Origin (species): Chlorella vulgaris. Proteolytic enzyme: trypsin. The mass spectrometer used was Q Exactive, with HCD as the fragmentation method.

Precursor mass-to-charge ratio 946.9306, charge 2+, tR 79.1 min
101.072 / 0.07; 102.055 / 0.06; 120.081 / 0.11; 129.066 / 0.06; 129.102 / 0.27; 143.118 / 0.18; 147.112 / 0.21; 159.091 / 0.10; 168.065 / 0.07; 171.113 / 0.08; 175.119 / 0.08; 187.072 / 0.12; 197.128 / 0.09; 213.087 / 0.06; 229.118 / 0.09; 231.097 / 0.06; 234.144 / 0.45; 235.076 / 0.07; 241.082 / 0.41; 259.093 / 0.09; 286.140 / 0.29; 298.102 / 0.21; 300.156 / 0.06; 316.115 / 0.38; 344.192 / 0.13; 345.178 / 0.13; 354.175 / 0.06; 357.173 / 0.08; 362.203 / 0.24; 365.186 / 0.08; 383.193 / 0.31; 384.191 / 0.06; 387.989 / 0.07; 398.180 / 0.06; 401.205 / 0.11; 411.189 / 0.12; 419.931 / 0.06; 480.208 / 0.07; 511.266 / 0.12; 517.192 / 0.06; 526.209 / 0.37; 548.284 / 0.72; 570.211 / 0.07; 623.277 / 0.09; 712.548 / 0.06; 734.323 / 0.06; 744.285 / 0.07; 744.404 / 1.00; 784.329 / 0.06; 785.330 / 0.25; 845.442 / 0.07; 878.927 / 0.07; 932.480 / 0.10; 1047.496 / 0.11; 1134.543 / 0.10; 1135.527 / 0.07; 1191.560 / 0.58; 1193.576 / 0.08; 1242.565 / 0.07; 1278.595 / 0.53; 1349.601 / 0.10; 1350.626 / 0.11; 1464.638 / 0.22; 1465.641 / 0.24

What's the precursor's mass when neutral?
With 1.00728 as the proton mass, (m/z − 1.00728) × 2 = 1891.847 Da.

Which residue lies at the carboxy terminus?
That is lysine (K).

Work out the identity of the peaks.
744.404: y(6) | 548.284: y(4) | 1191.560: y(11) | 1278.595: y(12) | 234.144: y(2) | 241.082: b(2)-H2O | 316.115: b(3) | 526.209: b(5)-H2O | 286.140: int GLD | 129.102: y(1)-H2O | 362.203: y(3) | 147.112: y(1) | 298.102: b(3)-H2O | 143.118: int GL-CO | 344.192: y(3)-H2O | 345.178: y(3)-NH3 | 411.189: b(4)-H2O | 187.072: int EG | 511.266: int PVWQ | 1047.496: y(9) | 1134.543: y(10) | 932.480: y(8) | 159.091: immonium W | 197.128: int PV | 229.118: int LD | 259.093: b(2) | 171.113: int GL | 101.072: immonium Q | 845.442: y(7) | 300.156: int EGL | 102.055: a(1) | 231.097: a(2)

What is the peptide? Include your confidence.
EEGLDASGSN(deam)STPVWQSK - 98%

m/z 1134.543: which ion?
Ion y(10) is the peak at m/z 1134.543: the last 10 residues (SNSTPVWQSK), charge 1+.

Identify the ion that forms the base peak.
The ion y(6) gives the peak at m/z 744.404; it corresponds to the last 6 residues (PVWQSK), charge 1+.

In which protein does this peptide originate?
Limiting CO2-inducible protein B/C beta carbonyic anhydrase domain-containing protein (D9Q98_008914, A0A9D4TGW2), residues 422 to 439.

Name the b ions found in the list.
b2 and b3.